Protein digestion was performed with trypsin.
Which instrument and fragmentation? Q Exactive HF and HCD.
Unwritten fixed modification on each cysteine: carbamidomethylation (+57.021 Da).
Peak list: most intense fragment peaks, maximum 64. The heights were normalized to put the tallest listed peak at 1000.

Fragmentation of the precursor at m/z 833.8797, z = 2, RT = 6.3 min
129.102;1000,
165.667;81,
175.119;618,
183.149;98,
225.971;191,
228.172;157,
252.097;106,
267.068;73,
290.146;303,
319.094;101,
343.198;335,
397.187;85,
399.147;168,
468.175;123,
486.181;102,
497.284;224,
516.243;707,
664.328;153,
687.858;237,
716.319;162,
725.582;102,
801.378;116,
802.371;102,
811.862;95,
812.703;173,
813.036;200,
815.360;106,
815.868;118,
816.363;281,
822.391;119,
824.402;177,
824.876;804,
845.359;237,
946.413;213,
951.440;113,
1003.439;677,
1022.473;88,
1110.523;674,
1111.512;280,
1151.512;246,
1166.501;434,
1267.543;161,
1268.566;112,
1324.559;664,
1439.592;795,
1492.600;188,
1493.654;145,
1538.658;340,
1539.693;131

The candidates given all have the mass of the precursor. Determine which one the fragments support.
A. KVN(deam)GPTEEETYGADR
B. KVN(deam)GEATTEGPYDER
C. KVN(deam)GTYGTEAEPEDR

(C)

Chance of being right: 99%
Labelled peaks:
y1: 175.119
y2: 290.146
y4: 516.243
y6: 716.319
y7: 845.359
y8: 946.413
y9: 1003.439
y10: 1166.501
y11: 1267.543
y12: 1324.559
y13: 1439.592
y14: 1538.658
b2: 228.172
b3: 343.198
b6: 664.328
b8: 822.391
b9: 951.440
b10: 1022.473
b11: 1151.512
prec-H2O^2+: 824.876